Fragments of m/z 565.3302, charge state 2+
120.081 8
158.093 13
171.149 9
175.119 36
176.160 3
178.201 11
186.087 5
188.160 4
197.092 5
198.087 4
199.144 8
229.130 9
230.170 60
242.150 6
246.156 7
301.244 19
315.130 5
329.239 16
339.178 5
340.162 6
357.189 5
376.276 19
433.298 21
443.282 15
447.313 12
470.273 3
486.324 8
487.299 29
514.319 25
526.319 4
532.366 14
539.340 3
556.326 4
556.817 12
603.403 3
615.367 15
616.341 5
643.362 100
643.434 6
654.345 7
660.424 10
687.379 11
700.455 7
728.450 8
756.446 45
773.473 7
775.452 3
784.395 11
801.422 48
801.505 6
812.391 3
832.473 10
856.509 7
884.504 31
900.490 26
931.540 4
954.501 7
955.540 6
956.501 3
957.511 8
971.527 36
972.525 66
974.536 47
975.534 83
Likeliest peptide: [+229.1629]-VNAELQAR
Posterior probability: 0.99
Competing matches: none in contention
Modified residues: a TMT 6/10/11-plex tag on the N-terminus; Chemical formula: C45[13C]4H85N14[15N]O15; Calculated mass: 1128.6454 Da; Mass error: +0.4 ppm; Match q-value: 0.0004; Order not shown by the fragments: none
What each peak is:
  643.362 b4
  230.170 cleaved tag
  801.422 y7
  756.446 b5
  175.119 y1
  884.504 b6
  487.299 y4
  514.319 b3
  301.244 a1
  329.239 b1
  443.282 b2
  615.367 a4
  158.093 y1-NH3
  556.817 prec-NH3++
  687.379 y6
  784.395 y7-NH3
  229.130 y2-NH3
  486.324 a3
  728.450 a5
  856.509 a6
  246.156 y2
  955.540 b7
  242.150 int LQ
  315.130 int NAE
  357.189 y3-NH3
  616.341 y5
  186.087 int NA
  556.326 prec-H2O++
  470.273 y4-NH3

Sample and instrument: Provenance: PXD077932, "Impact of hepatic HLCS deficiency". Organism: Mus musculus. Recorded for this sample: run type: fraction series; material: liver; genotype: Hlcs floxed; time: 24 h fasted; tmt mix: eGFP-injected control and iCre-injected Hlcs liver knockout; fraction: 19. Peptides were produced with trypsin as the protease. Measured on Orbitrap Fusion Lumos (HCD).